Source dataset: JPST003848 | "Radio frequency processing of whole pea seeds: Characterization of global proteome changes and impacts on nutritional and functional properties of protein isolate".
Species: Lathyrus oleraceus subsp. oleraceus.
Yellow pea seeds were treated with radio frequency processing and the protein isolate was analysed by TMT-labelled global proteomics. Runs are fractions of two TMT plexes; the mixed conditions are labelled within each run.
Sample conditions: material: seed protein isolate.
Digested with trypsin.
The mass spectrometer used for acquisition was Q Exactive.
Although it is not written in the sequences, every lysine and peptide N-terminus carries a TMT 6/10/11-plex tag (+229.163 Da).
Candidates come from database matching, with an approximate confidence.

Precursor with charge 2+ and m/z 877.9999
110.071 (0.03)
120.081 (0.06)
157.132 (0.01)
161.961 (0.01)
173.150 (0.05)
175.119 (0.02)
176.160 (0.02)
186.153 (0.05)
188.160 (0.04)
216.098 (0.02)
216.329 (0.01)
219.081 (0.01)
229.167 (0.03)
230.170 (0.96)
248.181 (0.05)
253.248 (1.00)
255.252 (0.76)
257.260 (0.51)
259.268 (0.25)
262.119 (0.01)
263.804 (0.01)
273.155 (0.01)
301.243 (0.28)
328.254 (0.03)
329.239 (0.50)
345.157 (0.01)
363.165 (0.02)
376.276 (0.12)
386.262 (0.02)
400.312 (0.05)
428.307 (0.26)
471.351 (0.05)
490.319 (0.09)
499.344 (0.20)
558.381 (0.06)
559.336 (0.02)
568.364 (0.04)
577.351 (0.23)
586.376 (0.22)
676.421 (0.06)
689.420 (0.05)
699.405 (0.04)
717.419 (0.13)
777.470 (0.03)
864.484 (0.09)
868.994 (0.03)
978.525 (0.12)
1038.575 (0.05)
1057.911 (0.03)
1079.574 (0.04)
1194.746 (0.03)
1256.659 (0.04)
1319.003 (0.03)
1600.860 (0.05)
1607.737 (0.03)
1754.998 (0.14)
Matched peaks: 376.276 -> y1, 490.319 -> y2, 577.351 -> y3, 676.421 -> y4, 777.470 -> y5, 1038.575 -> y7, 1256.659 -> y9, 329.239 -> b1, 428.307 -> b2, 499.344 -> b3, 586.376 -> b4, 717.419 -> b5, 864.484 -> b6, 978.525 -> b7, 1079.574 -> b8, 559.336 -> y3-H2O, 568.364 -> b4-H2O, 699.405 -> b5-H2O, 301.243 -> a1, 400.312 -> a2, 471.351 -> a3, 558.381 -> a4, 689.420 -> a5, 868.994 -> prec-H2O++, 1754.998 -> prec, 345.157 -> internal-FNT-H2O, 363.165 -> internal-FNT, 120.081 -> F immonium, 230.170 -> whole tag
Putative peptide: VVASMFNTVSNK (almost certain, 99%)
PTMs: only the fixed ones
Monoisotopic mass: 1753.9802 Da
Precursor error: +2.9 ppm
Backbone bonds with an ion: 11 of 11
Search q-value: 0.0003
Protein match: UDP-glucose 6-dehydrogenase (KIW84_036069, A0A9D4Y3M5)
Position in protein: 314-325
Stretches of unproven order: none